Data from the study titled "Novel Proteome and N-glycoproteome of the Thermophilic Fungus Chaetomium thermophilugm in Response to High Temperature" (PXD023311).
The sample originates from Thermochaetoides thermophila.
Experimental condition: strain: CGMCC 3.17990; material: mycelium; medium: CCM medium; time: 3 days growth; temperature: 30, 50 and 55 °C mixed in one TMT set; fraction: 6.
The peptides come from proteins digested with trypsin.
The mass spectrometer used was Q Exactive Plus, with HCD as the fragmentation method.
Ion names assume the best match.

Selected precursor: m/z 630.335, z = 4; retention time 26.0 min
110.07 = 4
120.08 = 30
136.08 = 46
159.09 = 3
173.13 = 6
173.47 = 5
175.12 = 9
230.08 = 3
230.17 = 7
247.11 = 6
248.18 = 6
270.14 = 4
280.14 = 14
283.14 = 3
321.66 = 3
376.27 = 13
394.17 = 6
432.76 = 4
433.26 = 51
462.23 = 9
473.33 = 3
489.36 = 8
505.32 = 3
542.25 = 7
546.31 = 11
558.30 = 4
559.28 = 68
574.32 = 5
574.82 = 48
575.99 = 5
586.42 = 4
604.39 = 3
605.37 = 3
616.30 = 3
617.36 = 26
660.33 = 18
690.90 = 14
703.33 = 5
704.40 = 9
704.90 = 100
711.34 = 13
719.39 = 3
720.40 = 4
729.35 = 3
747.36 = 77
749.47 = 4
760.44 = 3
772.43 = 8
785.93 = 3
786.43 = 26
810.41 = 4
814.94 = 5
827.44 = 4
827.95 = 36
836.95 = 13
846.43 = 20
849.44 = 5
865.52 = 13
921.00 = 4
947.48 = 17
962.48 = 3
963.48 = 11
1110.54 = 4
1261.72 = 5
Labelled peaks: Imm-F at 120.08; Imm-Y at 136.08; y1 at 175.12; cleaved tag at 230.17; y5(2+) at 280.14; y6-H2O(2+) at 321.66; b3(2+) at 433.26; y4 at 462.23; y5-NH3 at 542.25; b5(2+) at 546.31; y5 at 559.28; b6(2+) at 574.82; y6 at 660.33; b8(2+) at 704.90; y7-H2O at 729.35; y7 at 747.36; b9(2+) at 786.43; b10-H2O(2+) at 827.95; b10(2+) at 836.95; y8 at 846.43; b3 at 865.52; b12-H2O(2+) at 921.00; y9 at 947.48; y10 at 1110.54; b7 at 1261.72
Candidate: [TMT6plex]-K[TMT6plex]YDPEGLFYTVSTPGTER
ID confidence: 0.99
Molecular formula: C109[13C]8H178N24[15N]2O35
Calculated mass: 2517.3157 Da
Share of listed intensity explained: 74%
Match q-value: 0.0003
Protein match: FAD-binding PCMH-type domain-containing protein (CTHT_0069200, G0SH96)
Residues: 572-589
Measured neutral mass: 2517.311 Da
Order not shown by the fragments: K1-D3, P4-E5, G15-E17